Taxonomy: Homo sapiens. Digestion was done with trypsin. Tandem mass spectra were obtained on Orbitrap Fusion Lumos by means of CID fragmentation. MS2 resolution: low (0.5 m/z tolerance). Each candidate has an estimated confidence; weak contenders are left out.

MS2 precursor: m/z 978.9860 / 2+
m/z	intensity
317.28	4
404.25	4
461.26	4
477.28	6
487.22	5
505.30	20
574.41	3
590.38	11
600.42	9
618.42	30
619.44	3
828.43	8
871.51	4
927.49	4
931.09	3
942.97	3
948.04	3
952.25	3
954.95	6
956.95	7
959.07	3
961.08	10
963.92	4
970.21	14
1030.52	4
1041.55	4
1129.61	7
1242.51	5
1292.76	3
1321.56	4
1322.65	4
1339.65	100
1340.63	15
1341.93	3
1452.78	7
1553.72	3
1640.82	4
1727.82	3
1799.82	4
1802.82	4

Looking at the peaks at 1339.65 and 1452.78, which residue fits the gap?
Gap: 113.13 | Match: leucine or isoleucine (L/I) | Residue mass: 113.08

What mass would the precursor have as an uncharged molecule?
1955.957 Da, i.e. (m/z − 1.00728) × 2.

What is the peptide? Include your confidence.
(+229.16)-SSTIPSNNVYSGGSMAR (99%)

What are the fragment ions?
317.28 [b1], 404.25 [b2], 477.28 [a3], 487.22 [b3-H2O], 505.30 [b3], 590.38 [a4], 600.42 [b4-H2O], 618.42 [b4], 619.44 [b4+i], 828.43 [y8], 927.49 [y9], 970.21 [prec-H2O²⁺], 1030.52 [b8], 1041.55 [y10], 1129.61 [b9], 1242.51 [y12], 1292.76 [b10], 1321.56 [y13-H2O], 1322.65 [y13-NH3], 1339.65 [y13], 1340.63 [y13+i], 1452.78 [y14], 1553.72 [y15], 1640.82 [y16]